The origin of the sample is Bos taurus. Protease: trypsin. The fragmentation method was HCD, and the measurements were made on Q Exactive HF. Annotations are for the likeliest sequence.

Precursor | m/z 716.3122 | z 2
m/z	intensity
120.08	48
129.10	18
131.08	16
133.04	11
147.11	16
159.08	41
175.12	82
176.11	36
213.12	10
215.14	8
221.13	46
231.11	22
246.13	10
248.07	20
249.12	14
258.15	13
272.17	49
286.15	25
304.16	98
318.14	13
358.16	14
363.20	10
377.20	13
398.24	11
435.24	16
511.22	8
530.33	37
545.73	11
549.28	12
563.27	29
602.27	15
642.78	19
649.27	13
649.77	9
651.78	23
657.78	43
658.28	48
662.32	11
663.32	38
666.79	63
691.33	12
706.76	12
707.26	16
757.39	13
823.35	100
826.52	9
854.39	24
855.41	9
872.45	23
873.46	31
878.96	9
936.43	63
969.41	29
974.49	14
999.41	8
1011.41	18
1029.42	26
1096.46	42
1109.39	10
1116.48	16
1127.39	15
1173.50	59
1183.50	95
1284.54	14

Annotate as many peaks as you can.
| m/z | ion |
|---|---|
| 175.12 | y1 |
| 272.17 | y2 |
| 435.24 | y3 |
| 549.28 | y4 |
| 663.32 | y5 |
| 823.35 | y6 |
| 936.43 | y7 |
| 1096.46 | y8 |
| 1183.50 | y9 |
| 1284.54 | y10 |
| 642.78 | y10++ |
| 249.12 | b2 |
| 231.11 | b2-H2O |
| 318.14 | b3-H2O |
| 221.13 | a2 |
| 120.08 | imm. F |
| 133.04 | imm. C(cam) |

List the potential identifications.
FTSC(cam)LC(cam)NNYPR
ID confidence: 99%
Apparently also in the isolation window: SAVGFDYQGETEK/2 at m/z 715.83, with y1 147.11, b2 159.08, b3 258.15, y3 377.20, y5 563.27, y6 691.33, y7 854.39, y8 969.41, y10 1173.50